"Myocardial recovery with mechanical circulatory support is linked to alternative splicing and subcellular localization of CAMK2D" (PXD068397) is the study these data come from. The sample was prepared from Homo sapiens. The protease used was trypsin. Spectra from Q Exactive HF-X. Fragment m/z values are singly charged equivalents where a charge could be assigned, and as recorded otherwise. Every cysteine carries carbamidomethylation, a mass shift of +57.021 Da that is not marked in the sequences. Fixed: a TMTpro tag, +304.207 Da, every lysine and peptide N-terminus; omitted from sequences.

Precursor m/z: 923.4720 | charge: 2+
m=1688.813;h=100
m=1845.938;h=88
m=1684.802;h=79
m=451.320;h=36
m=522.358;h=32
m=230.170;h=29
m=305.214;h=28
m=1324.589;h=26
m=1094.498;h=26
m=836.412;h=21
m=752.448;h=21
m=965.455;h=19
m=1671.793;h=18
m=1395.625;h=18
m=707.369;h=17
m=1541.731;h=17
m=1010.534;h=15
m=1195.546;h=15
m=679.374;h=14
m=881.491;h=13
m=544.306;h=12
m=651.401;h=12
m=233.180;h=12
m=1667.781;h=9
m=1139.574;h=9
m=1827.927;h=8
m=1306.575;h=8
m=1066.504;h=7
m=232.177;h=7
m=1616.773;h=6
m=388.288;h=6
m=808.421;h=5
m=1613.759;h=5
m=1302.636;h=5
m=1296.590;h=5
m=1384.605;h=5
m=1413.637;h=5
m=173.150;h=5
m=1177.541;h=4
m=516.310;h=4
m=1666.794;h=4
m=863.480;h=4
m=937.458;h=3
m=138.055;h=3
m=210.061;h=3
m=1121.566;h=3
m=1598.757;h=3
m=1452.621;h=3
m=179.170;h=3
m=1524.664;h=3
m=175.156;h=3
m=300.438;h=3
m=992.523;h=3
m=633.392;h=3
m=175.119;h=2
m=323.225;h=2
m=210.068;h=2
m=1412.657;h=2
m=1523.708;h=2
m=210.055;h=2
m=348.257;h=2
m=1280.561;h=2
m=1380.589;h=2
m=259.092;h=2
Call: E(-h2o)QYEEETEAK, probability 0.90
Elemental formula: C68[13C]14H126N14[15N]4O29; Explained intensity: 57%; Precursor neutral mass: 1844.929 Da; Order taken from the database: E1-Q2
Assignments: {"451.320": "y1", "522.358": "y2", "651.401": "y3", "752.448": "y4", "881.491": "y5", "1010.534": "y6", "1139.574": "y7", "1302.636": "y8", "544.306": "b2", "707.369": "b3", "836.412": "b4", "965.455": "b5", "1094.498": "b6", "1195.546": "b7", "1324.589": "b8", "1395.625": "b9", "633.392": "y3-H2O", "863.480": "y5-H2O", "992.523": "y6-H2O", "1121.566": "y7-H2O", "1177.541": "b7-H2O", "1306.575": "b8-H2O", "516.310": "a2", "679.374": "a3", "808.421": "a4", "937.458": "a5", "1066.504": "a6", "1296.590": "a8", "1845.938": "prec", "259.092": "int. EE", "305.214": "cleaved tag"}